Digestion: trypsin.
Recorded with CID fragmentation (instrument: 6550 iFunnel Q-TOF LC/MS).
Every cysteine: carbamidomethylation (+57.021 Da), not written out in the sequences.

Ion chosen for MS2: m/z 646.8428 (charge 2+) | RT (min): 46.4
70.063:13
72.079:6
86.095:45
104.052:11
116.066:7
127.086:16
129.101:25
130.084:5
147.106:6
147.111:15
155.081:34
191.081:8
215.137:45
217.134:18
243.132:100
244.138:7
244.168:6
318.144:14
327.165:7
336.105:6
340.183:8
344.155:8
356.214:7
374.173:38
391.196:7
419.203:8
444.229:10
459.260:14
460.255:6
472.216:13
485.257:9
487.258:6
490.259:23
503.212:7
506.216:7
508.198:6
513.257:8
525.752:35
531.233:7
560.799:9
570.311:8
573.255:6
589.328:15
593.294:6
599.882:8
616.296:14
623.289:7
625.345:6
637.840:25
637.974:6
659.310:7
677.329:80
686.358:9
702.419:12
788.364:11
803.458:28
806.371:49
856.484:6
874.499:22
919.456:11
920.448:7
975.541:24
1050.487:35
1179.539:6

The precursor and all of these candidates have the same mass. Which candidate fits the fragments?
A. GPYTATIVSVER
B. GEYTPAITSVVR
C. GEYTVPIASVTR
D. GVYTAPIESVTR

Pick A, GPYTATIVSVER.

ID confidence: near certain, 99%
Assigned peaks: y4+ (490.259) | y5+ (589.328) | y6+ (702.419) | y7+ (803.458) | y8+ (874.499) | y9+ (975.541) | b2+ (155.081) | b3+ (318.144) | y8-H2O+ (856.484) | y10-H2O++ (560.799) | b5-H2O+ (472.216) | a2+ (127.086) | parent-H2O++ (637.840) | imm P (70.063) | imm V (72.079) | imm L/I (86.095)